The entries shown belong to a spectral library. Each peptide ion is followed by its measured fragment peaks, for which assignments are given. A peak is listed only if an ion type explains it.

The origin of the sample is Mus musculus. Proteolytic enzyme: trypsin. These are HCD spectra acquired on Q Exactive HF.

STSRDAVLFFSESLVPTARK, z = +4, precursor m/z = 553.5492
102.055 10 Imm-E
120.081 92 Imm-F
129.102 6 y1-H2O
147.112 6 y1
199.071 14 internal SE-H2O
201.124 5 internal SL
207.112 6 internal FS-CO
217.081 67 internal SE
233.164 9 internal LF-CO
235.108 5 internal FS
261.161 6 internal LF
267.149 11 internal FF-CO
286.104 7 internal SES-H2O
286.678 17 y5²⁺
295.145 5 internal FF
304.113 6 internal SES
475.298 5 y4
544.310 10 y10²⁺
547.251 4 b5
562.786 5 b10²⁺
572.349 100 y5
590.289 5 a6
617.841 12 y11²⁺
618.274 18 b6
671.420 18 y6
689.355 14 a7
691.374 10 y12²⁺
717.351 49 b7
784.507 7 y7
802.444 9 a8
830.435 27 b8
871.534 14 y8
977.506 11 b9
1087.610 11 y10
Est. probability: 99%

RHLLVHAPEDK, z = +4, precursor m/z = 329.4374
110.072 100 Imm-H
112.087 5 Imm-R-NH3
129.102 31 y1-H2O
130.087 23 y1-NH3
147.113 26 y1
147.587 8 b2²⁺
199.108 6 internal PE-CO
209.105 5 internal HA
227.104 10 internal PE
244.129 3 y2-H2O
244.621 26 y4²⁺
252.826 11 b6³⁺
260.671 7 b4²⁺
262.140 24 y2
266.174 3 a2
294.167 23 b2
342.131 9 internal PED
348.669 10 y6²⁺
373.172 12 y3-H2O
378.735 15 b6²⁺
407.251 11 b3
414.254 5 b7²⁺
488.233 25 y4
492.343 4 a4
520.335 13 b4
591.411 19 a5
619.403 52 b5
Est. probability: 99%